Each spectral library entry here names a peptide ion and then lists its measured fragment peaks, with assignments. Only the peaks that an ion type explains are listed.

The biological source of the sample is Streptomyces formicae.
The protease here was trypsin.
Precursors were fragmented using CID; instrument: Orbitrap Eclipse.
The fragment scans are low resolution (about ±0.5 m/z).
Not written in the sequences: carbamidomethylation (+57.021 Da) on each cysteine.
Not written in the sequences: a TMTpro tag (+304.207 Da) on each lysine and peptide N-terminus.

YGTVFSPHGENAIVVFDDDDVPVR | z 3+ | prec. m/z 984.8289
(470.42,225) "y4"
(690.41,352) "b10^2"
(747.43,287) "b11^2"
(782.92,999) "b12^2"
(839.91,972) "b13^2"
(872.48,242) "b5"
(888.98,544) "b14^2"
(930.37,438) "y8"
(939.00,759) "b15^2"
(959.53,537) "b6"
(1077.48,562) "y9"
(1078.43,398) "y9 13C"
(1127.52,235) "b18^2"
(1176.54,739) "y10"
(1242.12,258) "b20^2"
(1243.11,465) "y23^2"
(1275.57,998) "y11"
(1276.61,673) "y11 13C"
(1388.76,369) "y12"
Est. probability: 0.99

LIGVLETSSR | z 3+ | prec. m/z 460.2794
(262.19,106) "y2"
(346.64,387) "y6^2"
(349.15,235) "y3"
(400.78,925) "b5^2"
(415.77,56) "y8-H2O^2"
(424.63,62) "y8^2"
(432.24,55) "y4-H2O"
(450.23,455) "y4"
(451.24,111) "y4 13C"
(454.32,62) "p-H2O^3"
(465.29,65) "b6^2"
(515.87,281) "b7^2"
(531.40,87) "b2"
(550.37,128) "b8-H2O^2"
(561.26,299) "y5-H2O"
(579.27,644) "y5"
(580.25,156) "y5 13C"
(588.45,342) "b3"
(589.42,81) "b3 13C"
(674.36,197) "y6-H2O"
(687.50,999) "b4"
(688.45,200) "b4 13C"
(692.38,199) "y6"
(800.57,87) "b5"
Est. probability: 0.99

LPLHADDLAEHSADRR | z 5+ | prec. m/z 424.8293
(166.08,138) "y2^2"
(302.67,169) "y5^2"
(331.16,108) "y2"
(352.60,343) "y9^3"
(371.18,441) "y6^2"
(383.32,171) "b4^2"
(418.33,270) "b1"
(418.85,180) "b5^2"
(471.23,450) "y8^2"
(498.45,837) "y13^3"
(533.80,999) "b7^2"
(590.30,495) "b8^2"
(597.54,173) "b14^3"
(625.88,181) "b9^2"
(628.46,252) "b3"
Est. probability: 0.99

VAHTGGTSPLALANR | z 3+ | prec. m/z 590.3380
(306.68,212) "b3^2"
(357.17,322) "b4^2"
(360.23,131) "y3"
(385.73,111) "b5^2"
(414.22,239) "b6^2"
(455.76,214) "b7-H2O^2"
(464.73,205) "b7^2"
(473.30,124) "y4"
(475.29,268) "b2"
(499.28,659) "b8-H2O^2"
(508.29,495) "b8^2"
(544.36,179) "y5"
(612.37,298) "b3"
(648.85,201) "b11^2"
(754.49,999) "y7"
(755.51,354) "y7 13C"
(841.55,323) "y8"
(842.45,123) "y8 13C"
(999.52,122) "y10"
(1056.59,235) "y11"
(1057.60,122) "y11 13C"
(1157.62,96) "y12"
Est. probability: 0.99